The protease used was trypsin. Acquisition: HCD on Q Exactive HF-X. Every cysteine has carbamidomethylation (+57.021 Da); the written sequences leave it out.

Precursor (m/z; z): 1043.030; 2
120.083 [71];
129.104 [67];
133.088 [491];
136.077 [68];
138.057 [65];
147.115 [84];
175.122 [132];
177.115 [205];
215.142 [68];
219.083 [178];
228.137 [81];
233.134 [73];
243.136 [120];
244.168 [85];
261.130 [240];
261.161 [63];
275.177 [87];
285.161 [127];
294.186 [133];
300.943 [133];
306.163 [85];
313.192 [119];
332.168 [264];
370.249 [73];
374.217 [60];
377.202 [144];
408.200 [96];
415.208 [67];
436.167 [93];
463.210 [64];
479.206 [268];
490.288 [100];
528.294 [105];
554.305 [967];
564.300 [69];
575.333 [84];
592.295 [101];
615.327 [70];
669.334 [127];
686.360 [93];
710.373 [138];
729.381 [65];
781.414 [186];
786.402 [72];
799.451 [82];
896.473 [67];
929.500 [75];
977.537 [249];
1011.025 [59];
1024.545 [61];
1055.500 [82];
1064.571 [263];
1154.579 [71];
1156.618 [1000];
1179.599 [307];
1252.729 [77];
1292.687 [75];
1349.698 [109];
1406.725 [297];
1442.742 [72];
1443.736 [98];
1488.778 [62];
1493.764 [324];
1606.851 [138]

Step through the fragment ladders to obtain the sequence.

With a charge of 2+, the precursor at m/z 1043.030 amounts to 2084.045 Da as a neutral molecule.

The y ions, taken from the C-terminus, build up from water plus a proton (19.018):
y1 175.122: +156.104 = R
y2 306.163: +131.041 = M
y3 377.202: +71.039 = A
y4 490.288: +113.086 = L/I
y6 710.373: +220.085 = a gap, perhaps G + Y
y7 781.414: +71.041 = A
y9 977.537: +196.123 = a gap, perhaps P + V
y10 1064.571: +87.034 = S
y11 1179.599: +115.028 = D
y12 1292.687: +113.088 = L/I
y13 1349.698: +57.011 = G
y14 1406.725: +57.027 = G
y15 1493.764: +87.039 = S
y16 1606.851: +113.087 = L/I
Delta mass, final y ion to intact peptide (MH+): 478.20 = an unresolved gap

With a proton (1.007) as the starting point, the b ladder from the N-terminus reads:
b2 219.083: +218.076 = a gap, perhaps A + M(+15.99), or M + S
b3 332.168: +113.085 = L/I
b4 479.206: +147.038 = M(+15.99)
b5 592.295: +113.089 = L/I

That gives <gap 218.076>LM[+15.9949]LSGGLDS<gap 196.123>A<gap 220.085>LAMR; these steps do not settle the rest. Any L could be I.

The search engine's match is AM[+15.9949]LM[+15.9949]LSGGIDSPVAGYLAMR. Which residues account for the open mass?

AM[+15.9949] accounts for the 218.076 gap (calc. 218.073).
PV accounts for the 196.123 gap (calc. 196.121).
GY accounts for the 220.085 gap (calc. 220.085).
The whole peptide comes to 2084.010 Da, against 2084.045 measured.

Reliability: 0.99
Peak labels: 136.077 = immonium Y | 175.122 = y1 | 219.083 = b2 | 228.137 = internal GGI | 306.163 = y2 | 332.168 = b3 | 374.217 = internal LM[+15.9949]L | 377.202 = y3 | 415.208 = b4-CH4SO | 479.206 = b4 | 490.288 = y4 | 528.294 = b5-CH4SO | 564.300 = a5 | 592.295 = b5 | 615.327 = b6-CH4SO | 710.373 = y6 | 781.414 = y7 | 977.537 = y9 | 1011.025 = p-CH4SO 2+ | 1064.571 = y10 | 1179.599 = y11 | 1292.687 = y12 | 1349.698 = y13 | 1406.725 = y14 | 1493.764 = y15 | 1606.851 = y16